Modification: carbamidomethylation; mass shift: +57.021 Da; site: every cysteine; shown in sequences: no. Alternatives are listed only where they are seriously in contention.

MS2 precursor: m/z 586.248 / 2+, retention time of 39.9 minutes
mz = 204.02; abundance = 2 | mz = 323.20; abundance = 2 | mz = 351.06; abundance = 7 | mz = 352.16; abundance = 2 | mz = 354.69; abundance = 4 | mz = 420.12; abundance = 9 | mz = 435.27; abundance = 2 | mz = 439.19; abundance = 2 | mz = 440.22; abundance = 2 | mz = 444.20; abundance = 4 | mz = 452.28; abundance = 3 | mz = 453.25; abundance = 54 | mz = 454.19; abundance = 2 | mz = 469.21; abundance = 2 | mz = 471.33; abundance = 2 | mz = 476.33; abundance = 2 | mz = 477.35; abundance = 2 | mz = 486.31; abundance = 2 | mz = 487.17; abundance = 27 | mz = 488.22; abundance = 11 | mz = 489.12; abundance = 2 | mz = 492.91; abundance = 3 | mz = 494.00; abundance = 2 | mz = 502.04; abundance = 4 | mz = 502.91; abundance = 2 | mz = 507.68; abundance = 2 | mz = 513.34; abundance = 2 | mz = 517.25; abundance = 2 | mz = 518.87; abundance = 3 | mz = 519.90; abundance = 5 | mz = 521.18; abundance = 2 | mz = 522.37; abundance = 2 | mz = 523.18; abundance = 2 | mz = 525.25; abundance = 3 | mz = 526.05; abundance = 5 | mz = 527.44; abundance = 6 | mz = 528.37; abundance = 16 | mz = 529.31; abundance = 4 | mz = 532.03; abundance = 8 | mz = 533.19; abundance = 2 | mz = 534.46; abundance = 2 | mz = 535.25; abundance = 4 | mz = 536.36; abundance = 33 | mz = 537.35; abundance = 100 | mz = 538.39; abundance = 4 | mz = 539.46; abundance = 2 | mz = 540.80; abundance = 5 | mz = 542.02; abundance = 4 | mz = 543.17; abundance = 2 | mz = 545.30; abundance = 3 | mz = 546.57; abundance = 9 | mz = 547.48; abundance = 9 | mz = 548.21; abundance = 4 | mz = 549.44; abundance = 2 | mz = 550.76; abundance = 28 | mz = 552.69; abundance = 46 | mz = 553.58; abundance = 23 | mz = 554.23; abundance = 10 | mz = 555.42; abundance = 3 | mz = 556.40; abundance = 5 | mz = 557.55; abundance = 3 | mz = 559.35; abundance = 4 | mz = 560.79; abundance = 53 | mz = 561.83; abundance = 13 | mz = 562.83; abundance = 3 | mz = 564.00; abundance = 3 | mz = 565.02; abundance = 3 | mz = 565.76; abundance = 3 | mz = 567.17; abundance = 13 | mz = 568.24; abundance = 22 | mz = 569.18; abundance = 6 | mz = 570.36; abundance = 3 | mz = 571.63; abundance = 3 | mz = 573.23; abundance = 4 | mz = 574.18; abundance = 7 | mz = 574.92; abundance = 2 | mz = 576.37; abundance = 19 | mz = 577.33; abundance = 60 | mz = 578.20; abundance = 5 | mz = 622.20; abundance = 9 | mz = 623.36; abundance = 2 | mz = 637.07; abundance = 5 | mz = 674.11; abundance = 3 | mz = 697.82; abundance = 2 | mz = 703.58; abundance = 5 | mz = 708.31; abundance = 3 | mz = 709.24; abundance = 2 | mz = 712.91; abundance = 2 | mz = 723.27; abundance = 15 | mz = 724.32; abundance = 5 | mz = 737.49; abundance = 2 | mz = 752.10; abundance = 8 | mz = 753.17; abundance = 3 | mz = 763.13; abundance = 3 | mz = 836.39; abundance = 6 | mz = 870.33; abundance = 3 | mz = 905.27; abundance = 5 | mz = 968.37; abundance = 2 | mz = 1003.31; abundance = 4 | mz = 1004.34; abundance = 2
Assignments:
ion	m/z
y2	204.02
b4-98	351.06
b4-98 isotope	352.16
y4	420.12
b5-98	452.28
y9-98(2+)	453.25
y5	535.25
precursor-98(2+)	537.35
y10(2+)	550.76
precursor-18(2+)	577.33
y6	622.20
y6 isotope	623.36
b6	637.07
y7	723.27
b7	752.10
b7 isotope	753.17
y8	836.39
b9-98	870.33
y9-98	905.27
b9	968.37
y9	1003.31
y9 isotope	1004.34
Ranked matches: {"APS[Phospho]LTSDSEGK": "confident, 99%"}
Formula: C44H75N12O23P
Explained intensity: 40%
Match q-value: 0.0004
From protein: Protein transport protein Sec16A (Sec16a, E9QAT4)
Location: 2099-2109

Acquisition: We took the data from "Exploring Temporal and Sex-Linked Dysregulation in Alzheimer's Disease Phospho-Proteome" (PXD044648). Source species: Mus musculus. Experimental condition: material: hippocampus; time: 9 months of age; extract: TiO2-enriched phosphopeptides. Proteolytic enzyme: trypsin. The instrument was LTQ Orbitrap Elite, and the fragmentation method was CID. Low-resolution MS/MS; allow 0.5 m/z on fragment masses.